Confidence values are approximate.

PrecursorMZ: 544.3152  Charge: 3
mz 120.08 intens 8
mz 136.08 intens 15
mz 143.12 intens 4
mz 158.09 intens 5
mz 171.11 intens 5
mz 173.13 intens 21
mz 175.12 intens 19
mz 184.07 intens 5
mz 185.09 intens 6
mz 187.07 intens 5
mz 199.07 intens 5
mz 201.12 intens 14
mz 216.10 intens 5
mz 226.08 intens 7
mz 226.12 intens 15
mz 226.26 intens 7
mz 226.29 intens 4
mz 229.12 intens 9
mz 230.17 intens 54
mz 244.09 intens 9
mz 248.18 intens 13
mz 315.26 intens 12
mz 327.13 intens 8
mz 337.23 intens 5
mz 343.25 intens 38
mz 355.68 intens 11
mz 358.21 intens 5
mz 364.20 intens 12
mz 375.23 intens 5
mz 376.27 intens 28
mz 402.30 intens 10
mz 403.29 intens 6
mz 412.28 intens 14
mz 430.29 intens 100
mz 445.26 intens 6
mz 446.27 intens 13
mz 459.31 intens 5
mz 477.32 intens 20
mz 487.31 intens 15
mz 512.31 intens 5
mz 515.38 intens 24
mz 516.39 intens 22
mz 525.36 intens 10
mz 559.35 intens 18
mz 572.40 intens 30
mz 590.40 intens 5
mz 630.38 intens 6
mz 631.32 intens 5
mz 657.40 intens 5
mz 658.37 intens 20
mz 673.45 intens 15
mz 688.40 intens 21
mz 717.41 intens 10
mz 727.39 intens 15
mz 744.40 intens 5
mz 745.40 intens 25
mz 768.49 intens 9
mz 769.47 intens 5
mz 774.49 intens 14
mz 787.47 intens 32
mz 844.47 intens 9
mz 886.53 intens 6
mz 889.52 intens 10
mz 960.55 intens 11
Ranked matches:
#1 (tmt)-LSNNSVVEIASLR [secure]
Modified residues: a TMT 6/10/11-plex tag on the N-terminus
Molecular formula: C67[13C]4H124N19[15N]O23
Monoisotopic mass: 1629.9253 Da
Error: -0.9 ppm
Intensity explained: 53%
Bonds covered: 10 of 12
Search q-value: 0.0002
Ion assignments:
* 430.29 = b2
* 230.17 = cleaved tag
* 343.25 = b1
* 787.47 = y7
* 745.40 = b5
* 173.13 = internal SL-CO
* 688.40 = y6
* 658.37 = b4
* 175.12 = y1
* 559.35 = y5
* 727.39 = b5-H2O
* 412.28 = b2-H2O
* 201.12 = internal SL
* 446.27 = y4
* 315.26 = a1
* 717.41 = a5
* 844.47 = b6
* 229.12 = internal VE
* 886.53 = y8
* 630.38 = a4
* 375.23 = y3
* 358.21 = y3-NH3
* 158.09 = y1-NH3

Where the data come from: The material is from Homo sapiens. Sample details: strain: SaOS-2; material: osteosarcoma cells; tmt mix: MST4 overexpression and empty vector control, three replicates each. The digest was prepared with trypsin. Spectra were recorded on Orbitrap Fusion using HCD fragmentation.